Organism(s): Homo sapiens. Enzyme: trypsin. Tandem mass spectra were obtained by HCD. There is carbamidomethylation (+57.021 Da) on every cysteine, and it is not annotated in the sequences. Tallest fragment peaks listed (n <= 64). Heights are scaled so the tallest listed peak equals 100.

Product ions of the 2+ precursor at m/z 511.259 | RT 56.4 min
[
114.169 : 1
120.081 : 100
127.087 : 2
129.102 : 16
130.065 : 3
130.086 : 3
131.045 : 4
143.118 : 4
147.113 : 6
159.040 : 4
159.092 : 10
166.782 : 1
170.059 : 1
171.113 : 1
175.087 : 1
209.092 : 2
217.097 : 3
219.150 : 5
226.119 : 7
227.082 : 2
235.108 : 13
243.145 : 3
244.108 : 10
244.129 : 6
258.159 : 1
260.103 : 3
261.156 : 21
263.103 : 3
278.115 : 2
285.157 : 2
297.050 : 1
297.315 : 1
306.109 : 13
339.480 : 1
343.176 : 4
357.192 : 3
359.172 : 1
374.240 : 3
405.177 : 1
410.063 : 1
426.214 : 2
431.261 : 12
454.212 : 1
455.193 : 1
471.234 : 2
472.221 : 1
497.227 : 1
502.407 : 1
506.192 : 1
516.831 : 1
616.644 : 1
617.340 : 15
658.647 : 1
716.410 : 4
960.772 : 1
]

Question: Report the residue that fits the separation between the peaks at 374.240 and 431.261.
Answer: The match is glycine (G): gap 57.021, residue mass 57.021.

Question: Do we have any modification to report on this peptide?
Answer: Yes, this peptide has carbamylation on the N-terminus.

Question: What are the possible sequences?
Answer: [Carbamyl]-DFVWGLNK, probability 99%

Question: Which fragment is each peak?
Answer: [(120.08, "Imm-F"), (129.10, "y1-18"), (130.09, "y1-17"), (131.05, "a1"), (143.12, "int(GL-28)"), (147.11, "y1"), (159.04, "b1"), (159.09, "Imm-W"), (171.11, "int(GL)"), (243.15, "y2-18"), (244.11, "int(WG)"), (244.13, "y2-17"), (261.16, "y2"), (278.12, "a2"), (285.16, "int(GLN)"), (306.11, "b2"), (343.18, "int(VWG)"), (357.19, "int(WGL)"), (374.24, "y3"), (405.18, "b3"), (431.26, "y4"), (471.23, "int(WGLN)"), (617.34, "y5"), (716.41, "y6")]

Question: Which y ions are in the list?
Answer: y1, y2, y3, y4, y5 and y6.